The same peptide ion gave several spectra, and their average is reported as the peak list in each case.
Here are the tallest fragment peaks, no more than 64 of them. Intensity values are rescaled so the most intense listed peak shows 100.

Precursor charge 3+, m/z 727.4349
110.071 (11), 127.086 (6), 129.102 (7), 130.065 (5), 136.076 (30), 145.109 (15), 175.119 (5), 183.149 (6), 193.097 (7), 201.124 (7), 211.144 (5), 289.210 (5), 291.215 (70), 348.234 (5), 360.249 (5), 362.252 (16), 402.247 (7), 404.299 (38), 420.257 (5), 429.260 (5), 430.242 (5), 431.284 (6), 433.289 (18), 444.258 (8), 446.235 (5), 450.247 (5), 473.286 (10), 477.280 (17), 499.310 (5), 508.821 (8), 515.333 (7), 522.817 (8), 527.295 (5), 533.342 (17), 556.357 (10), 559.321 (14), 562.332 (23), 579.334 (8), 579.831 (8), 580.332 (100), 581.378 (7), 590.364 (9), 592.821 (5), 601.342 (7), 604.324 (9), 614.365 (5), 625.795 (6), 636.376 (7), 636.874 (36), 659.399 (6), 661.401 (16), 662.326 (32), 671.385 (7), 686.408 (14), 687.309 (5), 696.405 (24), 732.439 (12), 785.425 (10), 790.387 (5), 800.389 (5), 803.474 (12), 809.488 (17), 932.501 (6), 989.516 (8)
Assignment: [iTRAQ4plex]-LVSDK[iTRAQ4plex]NVDLVLYELK[iTRAQ4plex], 0.99
PTMs: an iTRAQ 4-plex tag on the N-terminus, an iTRAQ 4-plex tag on K5 and an iTRAQ 4-plex tag on K15
Formula: C92[13C]9H170N21[15N]3O28
Calculated mass: 2179.2829 Da
Share of listed intensity explained: 50%
Order not shown by the fragments: L1-D4, K5-N6
Peaks accounted for: 136.076 -> imm(Y); 145.109 -> intact tag; 291.215 -> y1; 404.299 -> y2; 473.286 -> b6²⁺; 515.333 -> y3-H2O; 522.817 -> b7²⁺; 533.342 -> y3; 559.321 -> b4; 580.332 -> b8²⁺; 601.342 -> internal DK[iTRAQ4plex]NV; 636.874 -> b9²⁺; 686.408 -> b10²⁺; 696.405 -> y4; 809.488 -> y5

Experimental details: The sample originates from Plasmodium falciparum. Fragmentation technique: HCD.